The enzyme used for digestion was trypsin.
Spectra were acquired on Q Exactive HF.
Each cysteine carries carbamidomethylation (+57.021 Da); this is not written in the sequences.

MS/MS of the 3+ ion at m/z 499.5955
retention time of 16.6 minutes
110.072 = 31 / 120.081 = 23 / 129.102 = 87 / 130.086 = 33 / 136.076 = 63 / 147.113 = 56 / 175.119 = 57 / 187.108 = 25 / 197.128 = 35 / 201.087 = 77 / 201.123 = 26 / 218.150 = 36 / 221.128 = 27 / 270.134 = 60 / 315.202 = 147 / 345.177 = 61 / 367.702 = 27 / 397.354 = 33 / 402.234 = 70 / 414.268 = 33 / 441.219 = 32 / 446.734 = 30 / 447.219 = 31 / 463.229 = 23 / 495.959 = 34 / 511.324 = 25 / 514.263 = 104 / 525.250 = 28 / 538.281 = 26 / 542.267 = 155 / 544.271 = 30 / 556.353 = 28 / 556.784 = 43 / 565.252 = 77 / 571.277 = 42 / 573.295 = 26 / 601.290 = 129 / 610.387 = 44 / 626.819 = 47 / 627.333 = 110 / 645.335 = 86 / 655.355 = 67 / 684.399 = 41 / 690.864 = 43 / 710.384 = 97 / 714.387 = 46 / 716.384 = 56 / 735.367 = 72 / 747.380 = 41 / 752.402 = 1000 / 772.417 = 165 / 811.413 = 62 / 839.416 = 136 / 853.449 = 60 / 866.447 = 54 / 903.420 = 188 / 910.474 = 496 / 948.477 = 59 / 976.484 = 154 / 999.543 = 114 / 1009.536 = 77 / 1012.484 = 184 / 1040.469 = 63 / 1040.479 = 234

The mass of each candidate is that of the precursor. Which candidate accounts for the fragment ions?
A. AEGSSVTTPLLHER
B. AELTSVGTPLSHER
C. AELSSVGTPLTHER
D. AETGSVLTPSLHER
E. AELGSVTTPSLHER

AELSSVGTPLTHER, listed as C.

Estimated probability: 0.99
Fragment annotation:
752.402 y6
910.474 y8
542.267 y4
1009.536 y9
201.087 b2
735.367 y6-NH3
655.355 y5
345.177 int. SVGT
853.449 y7
175.119 y1
441.219 y3
447.219 y8-NH3^2
110.072 imm. H
446.734 y8-H2O^2
367.702 y6-H2O^2